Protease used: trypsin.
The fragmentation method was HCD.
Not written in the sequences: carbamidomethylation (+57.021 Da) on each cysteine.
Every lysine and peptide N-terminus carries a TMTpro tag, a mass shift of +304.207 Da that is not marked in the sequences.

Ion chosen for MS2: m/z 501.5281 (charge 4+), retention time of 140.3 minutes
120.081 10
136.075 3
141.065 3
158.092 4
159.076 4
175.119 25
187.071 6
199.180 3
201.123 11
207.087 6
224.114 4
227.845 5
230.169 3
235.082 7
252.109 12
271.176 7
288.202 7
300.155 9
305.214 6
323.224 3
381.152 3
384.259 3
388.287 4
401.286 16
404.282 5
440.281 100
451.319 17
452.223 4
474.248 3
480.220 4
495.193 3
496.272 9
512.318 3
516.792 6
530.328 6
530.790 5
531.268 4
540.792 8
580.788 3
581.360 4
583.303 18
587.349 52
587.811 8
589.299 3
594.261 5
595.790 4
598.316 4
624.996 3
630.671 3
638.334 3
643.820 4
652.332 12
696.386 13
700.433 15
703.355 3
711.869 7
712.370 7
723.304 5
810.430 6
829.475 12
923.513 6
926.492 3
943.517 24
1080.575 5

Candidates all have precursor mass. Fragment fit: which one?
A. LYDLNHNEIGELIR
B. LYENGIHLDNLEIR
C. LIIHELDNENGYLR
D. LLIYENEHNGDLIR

A, which is LYDLNHNEIGELIR.

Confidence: high, 98%
Ions assigned:
- imm(Y), 136.075
- y1-NH3, 158.092
- internal GE-CO, 159.076
- y1, 175.119
- internal GE, 187.071
- internal NH-CO, 224.114
- internal NH, 252.109
- y2-NH3, 271.176
- y2, 288.202
- internal EIG, 300.155
- intact tag, 305.214
- internal HNE, 381.152
- y3-NH3, 384.259
- y3, 401.286
- internal DLNH, 480.220
- internal NHNE, 495.193
- y4-H2O, 512.318
- y4, 530.328
- b6++, 530.790
- y9++, 540.792
- b2, 581.360
- y5, 587.349
- b7++, 587.811
- y10-NH3++, 589.299
- b8-NH3++, 643.820
- b8++, 652.332
- b3, 696.386
- y6, 700.433
- y12-NH3++, 703.355
- y12++, 711.869
- y12++ M+1, 712.370
- y7, 829.475
- b5, 923.513
- y8-NH3, 926.492
- y8, 943.517
- y9, 1080.575